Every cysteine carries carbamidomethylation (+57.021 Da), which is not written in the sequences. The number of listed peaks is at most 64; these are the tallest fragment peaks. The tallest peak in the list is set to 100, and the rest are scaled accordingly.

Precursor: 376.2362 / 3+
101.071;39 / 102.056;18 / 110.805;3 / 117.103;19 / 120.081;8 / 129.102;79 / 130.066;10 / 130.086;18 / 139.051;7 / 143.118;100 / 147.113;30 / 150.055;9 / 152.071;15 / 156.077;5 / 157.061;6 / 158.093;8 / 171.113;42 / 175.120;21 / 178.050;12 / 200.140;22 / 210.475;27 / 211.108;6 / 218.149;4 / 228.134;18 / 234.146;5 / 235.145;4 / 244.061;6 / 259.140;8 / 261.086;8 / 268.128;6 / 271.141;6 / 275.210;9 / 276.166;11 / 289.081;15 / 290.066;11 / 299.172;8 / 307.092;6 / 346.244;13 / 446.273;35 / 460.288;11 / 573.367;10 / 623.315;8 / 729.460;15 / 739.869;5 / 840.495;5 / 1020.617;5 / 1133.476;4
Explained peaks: [(147.11, "y1 +K"), (275.21, "y2 +K"), (346.24, "y3 +A"), (573.37, "y5 +NI"), (729.46, "y7 +GV"), (171.11, "b2 +VA"), (129.10, "y1-H2O"), (130.09, "y1-NH3"), (840.50, "y8-NH3"), (143.12, "a2"), (271.14, "int GVN"), (299.17, "int AVQ"), (101.07, "imm. Q")]
Putative peptide: VAVQGVNIAKK (99%)
Monoisotopic mass: 1125.6870 Da; Mass error: -0.2 ppm; Share of listed intensity explained: 50%; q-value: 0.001; Source protein: Large ribosomal subunit protein uL24 (rplX, Q0K630); Organism: Cupriavidus necator; Observed mass: 1125.687 Da; Residues whose order the peaks leave open: V1-A2, V3-Q4, G5-V6, N7-I8

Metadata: Sample origin: Cupriavidus necator H16. Conditions of this sample: strain: Re2058/pCB113 (derived from H16); material: promoter pull-down eluate from crude protein extract; medium: mineral salts medium with canola oil and urea; treatment: promoter DNA pull-down. Enzyme: trypsin. Instrument: Q Exactive HF. The software merged each recognised isotope cluster into one peak at charge 1.